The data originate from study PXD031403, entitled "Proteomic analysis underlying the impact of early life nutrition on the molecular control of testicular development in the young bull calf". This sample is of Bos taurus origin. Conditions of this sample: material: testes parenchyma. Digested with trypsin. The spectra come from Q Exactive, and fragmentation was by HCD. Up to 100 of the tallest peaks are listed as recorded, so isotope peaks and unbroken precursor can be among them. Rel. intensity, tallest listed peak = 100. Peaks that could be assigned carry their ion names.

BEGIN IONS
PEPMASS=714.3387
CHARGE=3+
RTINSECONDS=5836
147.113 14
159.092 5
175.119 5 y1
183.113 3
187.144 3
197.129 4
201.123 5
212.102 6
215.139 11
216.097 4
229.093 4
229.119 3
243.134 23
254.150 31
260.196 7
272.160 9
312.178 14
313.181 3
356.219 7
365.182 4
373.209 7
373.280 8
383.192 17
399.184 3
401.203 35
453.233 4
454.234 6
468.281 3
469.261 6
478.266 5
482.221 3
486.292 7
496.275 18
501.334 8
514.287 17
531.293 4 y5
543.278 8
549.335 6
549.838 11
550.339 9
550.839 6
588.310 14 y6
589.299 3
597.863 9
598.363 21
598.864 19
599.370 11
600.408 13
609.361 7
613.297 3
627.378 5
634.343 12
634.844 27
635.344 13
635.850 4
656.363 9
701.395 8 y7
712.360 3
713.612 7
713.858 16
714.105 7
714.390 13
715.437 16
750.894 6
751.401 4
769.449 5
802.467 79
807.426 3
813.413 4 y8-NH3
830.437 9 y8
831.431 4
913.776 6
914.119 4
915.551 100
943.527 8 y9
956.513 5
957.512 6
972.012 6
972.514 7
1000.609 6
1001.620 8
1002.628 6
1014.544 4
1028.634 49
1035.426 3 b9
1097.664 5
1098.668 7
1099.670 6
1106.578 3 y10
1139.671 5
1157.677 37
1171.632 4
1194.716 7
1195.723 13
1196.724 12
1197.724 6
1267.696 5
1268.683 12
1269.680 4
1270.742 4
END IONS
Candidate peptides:
* EMQDAFQNAYLELGGLGER [90%]
Chemical formula: C92H141N25O32S; Monoisotopic mass: 2139.9895 Da; Mass error: +2.2 ppm; Share of listed intensity explained: 6%; Bond coverage: 7 of 18; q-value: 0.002; Source protein: Sodium/potassium-transporting ATPase subunit alpha-2 (ATP1A2, A2VDL6); Position in protein: 530-548
Apparently also in the isolation window: GTIEILSDVQLIK (2+, m/z 714.92): 147.113 -> y1; 260.196 -> y2; 272.160 -> b3; 373.280 -> y3; 401.203 -> b4; 514.287 -> b5; 600.408 -> y5; 715.437 -> y6; 802.467 -> y7; 915.551 -> y8; 1028.634 -> y9; 1157.677 -> y10